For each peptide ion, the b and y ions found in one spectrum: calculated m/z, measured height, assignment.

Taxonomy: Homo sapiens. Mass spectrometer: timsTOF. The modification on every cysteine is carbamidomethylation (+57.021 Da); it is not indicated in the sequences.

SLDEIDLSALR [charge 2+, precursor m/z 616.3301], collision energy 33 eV
288.203 = 734 y2 | 316.150 = 726 b3 | 445.193 = 666 b4 | 446.272 = 794 y4
558.277 = 427 b5 | 559.356 = 623 y5 | 673.304 = 999 b6 | 674.383 = 845 y6
787.467 = 461 y7 | 916.510 = 794 y8 | 1031.537 = 461 y9

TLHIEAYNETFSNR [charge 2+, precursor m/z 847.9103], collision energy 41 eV
352.198 = 500 b3 | 465.282 = 719 b4 | 523.262 = 899 y4 | 594.325 = 999 b5
624.310 = 480 y5 | 665.362 = 490 b6 | 753.353 = 270 y6 | 1030.459 = 529 y8
1101.496 = 320 y9

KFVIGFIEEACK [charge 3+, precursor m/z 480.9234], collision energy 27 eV
307.143 = 759 y2 | 375.239 = 913 b3 | 507.223 = 461 y4 | 545.345 = 605 b5
636.266 = 480 y5 | 692.413 = 711 b6 | 749.350 = 999 y6 | 805.497 = 461 b7
934.540 = 394 b8

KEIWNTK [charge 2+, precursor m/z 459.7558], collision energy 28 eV
258.145 = 999 b2 | 362.203 = 250 y3 | 371.229 = 83 b3 | 548.283 = 638 y4
661.367 = 657 y5 | 671.351 = 860 b5 | 772.399 = 555 b6 | 790.409 = 731 y6

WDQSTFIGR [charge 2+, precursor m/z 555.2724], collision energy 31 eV
232.140 = 148 y2 | 302.114 = 254 b2 | 345.224 = 167 y3 | 430.172 = 120 b3
492.293 = 370 y4 | 517.204 = 134 b4 | 593.341 = 771 y5 | 618.252 = 59 b5
680.373 = 999 y6 | 765.320 = 63 b6 | 808.431 = 599 y7 | 878.404 = 73 b7
923.458 = 659 y8

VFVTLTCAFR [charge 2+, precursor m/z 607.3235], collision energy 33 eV
247.144 = 518 b2 | 553.255 = 263 y4 | 654.303 = 718 y5 | 767.387 = 545 y6
868.435 = 999 y7 | 967.503 = 436 y8

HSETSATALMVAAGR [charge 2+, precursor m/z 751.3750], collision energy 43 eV
303.178 = 808 y3 | 455.188 = 967 b4 | 613.258 = 595 b6 | 788.445 = 478 y8
889.492 = 510 y9 | 960.530 = 999 y10 | 1128.535 = 106 b11 | 1148.609 = 659 y12
1277.652 = 617 y13

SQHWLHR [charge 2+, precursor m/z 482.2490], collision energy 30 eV
216.098 = 251 b2 | 312.178 = 506 y2 | 353.157 = 563 b3 | 425.262 = 559 y3
539.236 = 197 b4 | 611.341 = 999 y4 | 652.320 = 341 b5 | 748.400 = 917 y5
789.379 = 436 b6

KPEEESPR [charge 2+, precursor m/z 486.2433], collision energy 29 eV
272.172 = 854 y2 | 355.198 = 844 b3 | 359.204 = 699 y3 | 488.246 = 194 y4
613.283 = 369 b5 | 617.289 = 912 y5 | 700.315 = 601 b6 | 746.332 = 844 y6
843.384 = 999 y7

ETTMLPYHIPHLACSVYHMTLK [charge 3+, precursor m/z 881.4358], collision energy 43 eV
260.197 = 452 y2 | 332.145 = 690 b3 | 361.245 = 460 y3 | 463.186 = 721 b4
492.285 = 349 y4 | 576.270 = 452 b5 | 629.344 = 714 y5 | 661.833 = 349 y11(2+)
717.366 = 824 b12(2+) | 752.884 = 999 b13(2+) | 778.889 = 785 y13(2+) | 792.407 = 880 y6
832.900 = 571 b14(2+) | 903.961 = 959 y15(2+) | 925.950 = 531 b16(2+) | 978.508 = 357 y8
1034.019 = 595 y17(2+) | 1086.529 = 182 b9 | 1090.561 = 507 y18(2+) | 1138.538 = 349 y9
1156.081 = 626 y19(2+) | 1206.605 = 523 y20(2+) | 1209.575 = 452 y10